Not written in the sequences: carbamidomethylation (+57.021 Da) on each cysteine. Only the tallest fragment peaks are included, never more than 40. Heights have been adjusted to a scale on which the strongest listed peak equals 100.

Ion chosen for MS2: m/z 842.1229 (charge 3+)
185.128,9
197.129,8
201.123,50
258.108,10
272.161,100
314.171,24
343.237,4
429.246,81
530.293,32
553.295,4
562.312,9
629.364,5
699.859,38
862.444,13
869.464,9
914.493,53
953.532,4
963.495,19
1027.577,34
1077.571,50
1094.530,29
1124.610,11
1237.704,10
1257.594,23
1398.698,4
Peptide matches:
  VPVGTTVIDASTQEVIGDLVTPGQK [good]
Modifications: none | Monoisotopic mass: 2523.3432 Da | Mass error: +1.5 ppm | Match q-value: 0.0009 | Neutral mass: 2523.347 Da | Order not fixed by the main ion series: V1-P2, V3-A10, S11-E14, G17-L19, P22-K25
Peak labels:
429.246: y4
530.293: y5
629.364: y6
914.493: y9
1027.577: y10
197.129: b2
953.532: b10
1398.698: b14
1077.571: y21-18(2+)
201.123: internal TV
258.108: internal QE

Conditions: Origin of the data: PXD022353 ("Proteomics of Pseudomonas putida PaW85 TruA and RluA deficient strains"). The analysed material came from Pseudomonas putida KT2440. Recorded for this sample: strain: PaW85 (KT2440 isogenic); material: whole cells; genotype: truA deletion; medium: M9 glucose + casamino acids; time: mid-log phase. The digestion used trypsin. Spectra were acquired on LTQ Orbitrap XL.